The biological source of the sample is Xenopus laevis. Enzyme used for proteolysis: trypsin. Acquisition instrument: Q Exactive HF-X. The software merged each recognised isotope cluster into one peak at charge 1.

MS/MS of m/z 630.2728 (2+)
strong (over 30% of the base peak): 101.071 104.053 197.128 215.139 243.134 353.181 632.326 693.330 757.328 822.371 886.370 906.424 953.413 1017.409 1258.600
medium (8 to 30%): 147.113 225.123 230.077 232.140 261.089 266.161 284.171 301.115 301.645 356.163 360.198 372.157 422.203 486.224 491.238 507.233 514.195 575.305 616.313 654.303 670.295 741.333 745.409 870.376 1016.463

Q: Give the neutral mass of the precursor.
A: 1258.531 Da, the result of (m/z minus 1.00728) times 2.

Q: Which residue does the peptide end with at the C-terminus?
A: Arginine (R)

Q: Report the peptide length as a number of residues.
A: Residues: 10.

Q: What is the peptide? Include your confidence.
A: ELMESYM[Oxidation]QGR 98%

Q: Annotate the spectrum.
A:
imm(Q): 101.071
imm(M): 104.053
a_2: 215.139
b_2-18: 225.123
y_2: 232.140
b_2: 243.134
b_3-18: 356.163
y_3: 360.198
y_4: 507.233
y_5: 670.295
y_6-64: 693.330
y_6: 757.328
y_7-64: 822.371
y_7: 886.370
y_8-64: 953.413
y_8: 1017.409

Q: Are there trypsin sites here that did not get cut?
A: Count: 0.